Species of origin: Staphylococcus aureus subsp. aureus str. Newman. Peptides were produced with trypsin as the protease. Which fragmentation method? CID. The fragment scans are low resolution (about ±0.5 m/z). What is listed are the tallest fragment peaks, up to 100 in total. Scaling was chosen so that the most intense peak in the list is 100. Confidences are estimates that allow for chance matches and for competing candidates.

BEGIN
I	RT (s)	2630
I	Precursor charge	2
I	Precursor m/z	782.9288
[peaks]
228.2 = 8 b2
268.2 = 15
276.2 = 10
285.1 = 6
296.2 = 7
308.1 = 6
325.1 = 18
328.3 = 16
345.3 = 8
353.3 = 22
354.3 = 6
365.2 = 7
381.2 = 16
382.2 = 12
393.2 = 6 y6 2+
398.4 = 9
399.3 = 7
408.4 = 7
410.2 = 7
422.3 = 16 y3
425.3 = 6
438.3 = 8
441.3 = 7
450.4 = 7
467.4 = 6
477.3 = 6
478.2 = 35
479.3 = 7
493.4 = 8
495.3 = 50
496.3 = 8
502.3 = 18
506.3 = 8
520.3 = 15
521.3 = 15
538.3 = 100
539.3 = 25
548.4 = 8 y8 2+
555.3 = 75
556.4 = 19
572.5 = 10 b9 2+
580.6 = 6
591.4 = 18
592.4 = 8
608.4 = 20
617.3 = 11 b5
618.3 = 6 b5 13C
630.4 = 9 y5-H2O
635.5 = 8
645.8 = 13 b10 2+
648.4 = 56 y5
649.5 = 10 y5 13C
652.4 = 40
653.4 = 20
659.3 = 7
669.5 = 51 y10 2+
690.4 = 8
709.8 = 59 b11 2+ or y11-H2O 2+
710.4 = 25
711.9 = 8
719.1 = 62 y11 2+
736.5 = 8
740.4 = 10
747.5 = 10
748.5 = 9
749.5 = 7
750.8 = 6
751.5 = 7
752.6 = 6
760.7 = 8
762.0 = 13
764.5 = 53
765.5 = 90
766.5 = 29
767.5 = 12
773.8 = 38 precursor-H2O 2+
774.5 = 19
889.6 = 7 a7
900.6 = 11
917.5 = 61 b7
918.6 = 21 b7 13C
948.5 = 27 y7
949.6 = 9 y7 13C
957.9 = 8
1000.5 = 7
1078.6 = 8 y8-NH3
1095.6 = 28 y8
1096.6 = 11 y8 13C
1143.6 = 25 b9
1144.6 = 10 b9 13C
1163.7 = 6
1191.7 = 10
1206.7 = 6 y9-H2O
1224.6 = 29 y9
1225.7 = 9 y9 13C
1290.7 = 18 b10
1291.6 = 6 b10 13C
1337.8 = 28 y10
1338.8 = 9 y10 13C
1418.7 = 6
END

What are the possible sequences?
KVLEFYHPEFKK
Estimated probability: 99%

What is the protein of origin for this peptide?
UPF0473 protein NWMN_1516 (NWMN_1516, A6QHF6), residues 33 to 44.

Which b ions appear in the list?
b2, b5, b7, b9 and b10.